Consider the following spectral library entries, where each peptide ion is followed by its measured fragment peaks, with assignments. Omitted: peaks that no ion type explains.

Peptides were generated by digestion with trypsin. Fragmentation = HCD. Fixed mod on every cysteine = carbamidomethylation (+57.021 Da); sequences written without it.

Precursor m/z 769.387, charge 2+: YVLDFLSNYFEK
183.115=4.4 <internal LS-H2O>
201.124=6.5 <internal LS>
229.119=6.2 <internal LD>
235.145=100.0 <a2>
258.145=3.2 <y2-H2O>
263.139=39.4 <b2>
276.156=2.9 <y2>
376.188=11.2 <internal LDF>
423.225=10.8 <y3>
491.256=4.6 <b4>
586.292=9.8 <y4>
700.325=6.8 <y5>
787.366=30.9 <y6>
900.444=14.5 <y7>
1047.514=16.5 <y8>
1162.547=25.2 <y9>
1275.633=33.4 <y10>
How sure: near certain

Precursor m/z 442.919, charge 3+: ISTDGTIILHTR
173.129=100.0 <a2>
175.119=33.6 <y1>
183.113=13.9 <b2-H2O>
201.124=40.4 <b2>
276.163=34.7 <y2>
413.226=56.2 <y3>
455.782=30.9 <y8++>
526.311=66.7 <y4>
639.398=82.3 <y5>
752.483=40.7 <y6>
910.555=42.5 <y8>
1025.575=37.0 <y9>
How sure: near certain

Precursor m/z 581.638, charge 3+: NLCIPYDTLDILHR
175.119=26.1 <y1>
187.145=13.0 <internal TL-CO>
199.182=7.2 <internal IL-CO>
200.140=100.0 <a2>
215.140=6.3 <internal TL>
227.177=5.4 <internal IL>
228.135=21.1 <b2>
233.130=33.8 <internal PY-CO>
234.130=7.2 <internal PY-CO M+1>
246.128=77.6 <internal LC-CO>
261.125=11.5 <internal PY>
274.122=14.9 <internal LC>
312.179=15.7 <y2>
342.205=4.9 <internal LDI>
376.152=21.1 <internal PYD>
388.166=21.4 <b3>
425.261=14.1 <y3>
477.198=10.0 <internal PYDT>
538.349=18.5 <y4>
612.818=12.2 <y10-H2O++>
621.831=58.2 <y10++>
636.357=6.4 <y5-NH3>
653.377=46.4 <y5>
705.315=6.2 <internal PYDTLD>
766.465=17.1 <y6>
867.510=25.0 <y7>
982.530=39.7 <y8>
1145.607=34.9 <y9>
1242.652=70.4 <y10>
How sure: near certain

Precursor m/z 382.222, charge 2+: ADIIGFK
84.081=6.0 <imm(K-NH3)>
86.097=100.0 <imm(L/I)>
88.040=1.5 <imm(D)>
101.108=1.5 <imm(K)>
120.081=12.2 <imm(F)>
129.102=15.3 <y1-H2O>
130.086=9.1 <y1-NH3>
147.113=25.6 <y1>
159.077=14.0 <a2>
171.114=1.5 <internal IG>
177.103=2.2 <internal GF-CO>
187.072=13.0 <b2>
199.181=7.5 <internal II-CO>
201.124=6.8 <internal DI-CO>
205.097=1.4 <internal GF>
227.176=5.0 <internal II>
229.118=4.3 <internal DI>
277.154=2.5 <y2-NH3>
284.198=3.5 <internal IIG>
294.181=9.2 <y2>
300.156=3.4 <b3>
333.194=2.0 <y3-H2O>
342.204=2.8 <internal DII>
351.203=31.6 <y3>
464.287=27.8 <y4>
577.371=17.9 <y5>
692.401=16.0 <y6>
How sure: near certain